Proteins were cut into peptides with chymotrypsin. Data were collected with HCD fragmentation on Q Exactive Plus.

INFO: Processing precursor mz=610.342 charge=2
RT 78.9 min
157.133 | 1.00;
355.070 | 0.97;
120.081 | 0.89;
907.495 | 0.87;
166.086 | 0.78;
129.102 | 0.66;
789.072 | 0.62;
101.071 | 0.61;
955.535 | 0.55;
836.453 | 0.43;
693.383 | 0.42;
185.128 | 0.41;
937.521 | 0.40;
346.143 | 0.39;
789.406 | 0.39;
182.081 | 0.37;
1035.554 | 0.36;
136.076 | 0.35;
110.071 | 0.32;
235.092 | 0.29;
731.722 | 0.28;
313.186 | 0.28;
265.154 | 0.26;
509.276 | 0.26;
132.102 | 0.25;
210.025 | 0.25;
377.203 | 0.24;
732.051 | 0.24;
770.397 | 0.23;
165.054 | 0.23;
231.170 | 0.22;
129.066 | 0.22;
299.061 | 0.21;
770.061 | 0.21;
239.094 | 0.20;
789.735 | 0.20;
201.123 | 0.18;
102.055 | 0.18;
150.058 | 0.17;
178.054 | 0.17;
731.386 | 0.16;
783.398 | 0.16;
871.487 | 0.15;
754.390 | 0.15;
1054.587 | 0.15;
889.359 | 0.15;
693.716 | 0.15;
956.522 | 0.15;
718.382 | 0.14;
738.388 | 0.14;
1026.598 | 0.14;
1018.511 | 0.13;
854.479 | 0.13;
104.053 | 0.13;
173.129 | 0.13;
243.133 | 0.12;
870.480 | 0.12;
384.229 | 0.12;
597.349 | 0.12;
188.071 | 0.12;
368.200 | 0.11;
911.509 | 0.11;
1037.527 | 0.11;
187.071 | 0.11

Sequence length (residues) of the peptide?
12 residues in total.

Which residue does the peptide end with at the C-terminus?
Phenylalanine, i.e. F.

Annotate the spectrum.
166.09 y1 +F | 265.15 y2 +V | 836.45 y8 | 907.50 y9 +A | 1035.55 y10 +Q | 185.13 b2 +AL | 313.19 b3 +Q | 384.23 b4 +A | 597.35 b6 +GR | 854.48 b9 +LGS | 955.54 b10 +T | 1054.59 b11 +V | 1018.51 y10-NH3 | 509.28 y10-H2O++ | 937.52 b10-H2O | 157.13 a2 | 1026.60 a11 | 101.07 imm. Q | 120.08 imm. F

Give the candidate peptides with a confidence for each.
ALQAGRLGSTVF
Confidence: very high, 99%
Alternatives: nothing close

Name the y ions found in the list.
y1, y2, y8, y9 and y10.

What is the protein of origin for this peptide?
Heterogeneous nuclear ribonucleoprotein M (HNRNPM, P52272), residues 196 to 207.

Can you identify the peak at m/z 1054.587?
Peak m/z 1054.587 -> b11: the first 11 residues (ALQAGRLGSTV), charge 1+.